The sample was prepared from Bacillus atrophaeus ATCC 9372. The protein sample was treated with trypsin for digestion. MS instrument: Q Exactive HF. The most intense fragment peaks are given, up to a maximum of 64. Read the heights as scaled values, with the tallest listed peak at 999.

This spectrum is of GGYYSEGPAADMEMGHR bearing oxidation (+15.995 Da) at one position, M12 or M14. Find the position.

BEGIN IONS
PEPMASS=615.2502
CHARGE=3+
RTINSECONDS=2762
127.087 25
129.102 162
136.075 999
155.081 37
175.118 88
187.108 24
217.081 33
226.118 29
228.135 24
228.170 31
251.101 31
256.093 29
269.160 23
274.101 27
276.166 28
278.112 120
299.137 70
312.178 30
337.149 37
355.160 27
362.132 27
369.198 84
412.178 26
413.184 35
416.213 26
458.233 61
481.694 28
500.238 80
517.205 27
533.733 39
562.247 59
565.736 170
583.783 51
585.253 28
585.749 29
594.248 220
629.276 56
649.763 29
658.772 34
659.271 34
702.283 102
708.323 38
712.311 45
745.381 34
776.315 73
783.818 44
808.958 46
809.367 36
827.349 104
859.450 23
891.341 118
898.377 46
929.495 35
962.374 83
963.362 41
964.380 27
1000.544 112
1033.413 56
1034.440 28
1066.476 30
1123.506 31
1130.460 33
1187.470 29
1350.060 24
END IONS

The modification must be on M12, not on M14, to fit y4 at 500.238 and y5 at 629.276. The modification is located at M12, i.e. GGYYSEGPAADM[Oxidation]EMGHR.

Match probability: 99%
Fragment assignments:
136.075: Imm-Y
594.248: y11(2+)
565.736: y10(2+)
278.112: b3
891.341: y7
702.283: y13(2+)
175.118: y1
369.198: y3
962.374: y8
500.238: y4
776.315: y6
562.247: y11-CH4SO(2+)
1033.413: y9
629.276: y5
898.377: y8-CH4SO
712.311: y6-CH4SO
783.818: y14(2+)
155.081: internal GP
659.271: y12(2+) 13C
658.772: y12(2+)
1130.460: y10
217.081: internal SE
251.101: internal YS
1066.476: y10-CH4SO
312.178: y2
226.118: internal GPA
256.093: internal SEG-H2O
649.763: y12-H2O(2+)
481.694: y8(2+)
355.160: internal EGPA
274.101: internal SEG
517.205: y9(2+)
127.087: internal GP-CO